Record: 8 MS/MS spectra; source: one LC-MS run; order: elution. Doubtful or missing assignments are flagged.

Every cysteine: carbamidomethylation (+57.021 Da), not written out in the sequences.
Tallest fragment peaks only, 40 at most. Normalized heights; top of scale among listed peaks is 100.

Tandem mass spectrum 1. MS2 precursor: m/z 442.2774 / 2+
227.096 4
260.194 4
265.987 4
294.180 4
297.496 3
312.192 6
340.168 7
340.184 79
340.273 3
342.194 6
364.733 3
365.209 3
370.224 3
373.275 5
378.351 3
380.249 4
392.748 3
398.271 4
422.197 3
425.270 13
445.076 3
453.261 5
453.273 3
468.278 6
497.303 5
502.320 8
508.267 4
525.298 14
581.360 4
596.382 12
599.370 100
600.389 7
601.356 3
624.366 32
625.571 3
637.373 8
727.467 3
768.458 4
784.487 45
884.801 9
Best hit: VGKPEIIK
Conf.: very likely
Mods: none
Mass error: -15.4 ppm
Fragment assignments: y2 (260.19), int PEI (340.18), y3 (373.28), y7++ (392.75), int KPEI (468.28), y4 (502.32), y5-H2O (581.36), y5 (599.37), b6 (624.37), y6 (727.47), y7 (784.49)

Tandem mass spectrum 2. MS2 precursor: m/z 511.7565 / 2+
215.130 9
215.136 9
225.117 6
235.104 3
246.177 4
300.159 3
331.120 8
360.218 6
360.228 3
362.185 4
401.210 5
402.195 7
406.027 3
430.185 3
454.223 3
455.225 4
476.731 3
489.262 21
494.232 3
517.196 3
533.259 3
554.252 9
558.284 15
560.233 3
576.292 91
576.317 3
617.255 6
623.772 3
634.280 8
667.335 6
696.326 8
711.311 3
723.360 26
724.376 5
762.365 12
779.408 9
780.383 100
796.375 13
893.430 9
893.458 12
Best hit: ELGFSENVK
Conf.: near certain
Mods: none
Mass error: -9.4 ppm
Fragment assignments: a2 (215.14), int FS (235.10), y2 (246.18), b3 (300.16), int SEN (331.12), y3 (360.23), y6++ (362.19), y4 (489.26), y5-H2O (558.28), y5 (576.29), y6 (723.36), y7-H2O (762.37), y7 (780.38), y8 (893.46)

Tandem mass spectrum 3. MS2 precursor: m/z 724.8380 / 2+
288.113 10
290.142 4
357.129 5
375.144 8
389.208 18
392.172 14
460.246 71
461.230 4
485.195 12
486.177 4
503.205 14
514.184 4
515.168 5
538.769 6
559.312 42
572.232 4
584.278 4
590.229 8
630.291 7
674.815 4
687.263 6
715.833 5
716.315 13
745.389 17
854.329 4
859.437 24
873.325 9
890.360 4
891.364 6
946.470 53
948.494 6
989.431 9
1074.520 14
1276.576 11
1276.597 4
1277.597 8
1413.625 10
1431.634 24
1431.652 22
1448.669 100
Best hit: none found

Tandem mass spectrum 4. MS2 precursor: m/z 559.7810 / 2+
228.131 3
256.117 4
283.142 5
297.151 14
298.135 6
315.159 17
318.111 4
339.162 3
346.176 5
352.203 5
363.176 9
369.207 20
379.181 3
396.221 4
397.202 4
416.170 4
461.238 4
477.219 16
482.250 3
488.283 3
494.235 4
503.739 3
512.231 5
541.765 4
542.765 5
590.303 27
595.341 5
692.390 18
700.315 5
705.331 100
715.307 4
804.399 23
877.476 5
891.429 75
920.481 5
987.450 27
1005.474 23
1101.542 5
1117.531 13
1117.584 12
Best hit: LNSVDINGMR
Conf.: near certain
Mods: none
Mass error: -6.7 ppm
Fragment assignments: b2 (228.13), b3-H2O (297.15), b3-NH3 (298.14), b3 (315.16), y3 (363.18), b4-H2O (396.22), b4-NH3 (397.20), y4 (477.22), y9-H2O++ (494.24), b5-NH3 (512.23), y5 (590.30), y6 (705.33), y7 (804.40), y8 (891.43), y9-H2O (987.45), y9 (1005.47)

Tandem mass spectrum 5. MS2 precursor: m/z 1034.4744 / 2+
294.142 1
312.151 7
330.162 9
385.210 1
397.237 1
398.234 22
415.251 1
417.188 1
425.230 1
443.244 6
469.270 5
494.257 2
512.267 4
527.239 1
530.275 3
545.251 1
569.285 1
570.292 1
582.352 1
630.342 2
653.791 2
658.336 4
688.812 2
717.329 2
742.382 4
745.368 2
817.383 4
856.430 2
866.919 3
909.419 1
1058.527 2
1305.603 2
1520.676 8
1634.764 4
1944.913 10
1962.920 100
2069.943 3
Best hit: none found

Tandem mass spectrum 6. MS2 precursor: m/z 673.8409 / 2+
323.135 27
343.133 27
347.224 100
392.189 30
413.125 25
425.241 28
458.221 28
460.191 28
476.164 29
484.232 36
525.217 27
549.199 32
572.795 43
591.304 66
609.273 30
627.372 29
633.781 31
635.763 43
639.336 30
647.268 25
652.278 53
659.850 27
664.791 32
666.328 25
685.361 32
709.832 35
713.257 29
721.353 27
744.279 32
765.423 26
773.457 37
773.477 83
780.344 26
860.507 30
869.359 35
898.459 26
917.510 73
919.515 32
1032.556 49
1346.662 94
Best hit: none found

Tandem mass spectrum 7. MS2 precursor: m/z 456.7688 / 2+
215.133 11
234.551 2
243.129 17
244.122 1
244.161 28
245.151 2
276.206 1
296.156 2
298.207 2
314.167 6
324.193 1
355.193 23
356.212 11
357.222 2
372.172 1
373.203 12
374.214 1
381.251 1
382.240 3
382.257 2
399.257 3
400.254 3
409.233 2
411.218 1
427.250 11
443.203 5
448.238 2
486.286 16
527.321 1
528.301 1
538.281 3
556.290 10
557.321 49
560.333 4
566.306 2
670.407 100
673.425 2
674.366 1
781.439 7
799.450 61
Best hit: IEIAELPK
Conf.: likely
Fragment assignments: a2 (215.13), b2 (243.13), y2 (244.16), int EIA-H2O (296.16), int EIA (314.17), b3 (356.21), a4 (399.26), b4-H2O (409.23), int AELP (411.22), b4 (427.25), y4 (486.29), b5-H2O (538.28), b5 (556.29), y5 (557.32), y6 (670.41), y7-H2O (781.44), y7 (799.45)

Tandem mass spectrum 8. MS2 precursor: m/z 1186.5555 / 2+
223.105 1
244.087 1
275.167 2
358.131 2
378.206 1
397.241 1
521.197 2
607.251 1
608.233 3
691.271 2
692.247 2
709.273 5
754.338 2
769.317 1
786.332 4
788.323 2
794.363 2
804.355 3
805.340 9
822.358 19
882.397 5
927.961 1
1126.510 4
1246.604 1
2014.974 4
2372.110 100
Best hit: not identified

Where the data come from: For digestion, trypsin was used.